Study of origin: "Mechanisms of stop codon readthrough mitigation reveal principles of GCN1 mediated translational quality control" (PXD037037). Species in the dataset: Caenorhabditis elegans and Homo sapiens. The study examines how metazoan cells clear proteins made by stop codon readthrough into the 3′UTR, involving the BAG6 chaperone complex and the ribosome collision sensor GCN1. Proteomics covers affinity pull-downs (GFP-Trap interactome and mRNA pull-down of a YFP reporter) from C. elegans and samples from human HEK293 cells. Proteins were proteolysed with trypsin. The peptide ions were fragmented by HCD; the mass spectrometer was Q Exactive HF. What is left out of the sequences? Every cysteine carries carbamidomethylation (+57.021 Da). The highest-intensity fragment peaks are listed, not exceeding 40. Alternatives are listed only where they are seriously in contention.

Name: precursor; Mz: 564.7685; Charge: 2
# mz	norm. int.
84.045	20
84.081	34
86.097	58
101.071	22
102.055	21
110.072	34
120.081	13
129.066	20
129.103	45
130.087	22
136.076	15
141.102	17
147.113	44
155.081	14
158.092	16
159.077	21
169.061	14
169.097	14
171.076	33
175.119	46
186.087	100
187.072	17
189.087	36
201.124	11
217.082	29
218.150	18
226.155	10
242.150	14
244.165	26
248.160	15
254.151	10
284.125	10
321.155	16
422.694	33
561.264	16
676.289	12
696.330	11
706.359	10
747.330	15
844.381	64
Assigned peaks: 175.12 (y1), 561.26 (y5), 676.29 (y6), 747.33 (y7), 844.38 (y8), 422.69 (y8^2), 186.09 (b2), 169.06 (b2-NH3), 158.09 (a2), 284.13 (int. PAD), 84.05 (imm E-H2O), 102.06 (imm E)
Rank 1: ANVPADAEEGR
Confidence in the match: almost certain, 99%
Modified residues: none
Formula: C45H73N15O19
Error: +1.5 ppm
Matched intensity: 37%
Protein match: Plasma membrane proteolipid 3 (CELE_T23B3.2, P91491)
Protein positions: 8-18
Taxon: Caenorhabditis elegans
Precursor neutral mass: 1127.522 Da
Order not fixed by the main ion series: A1-N2, A7-G10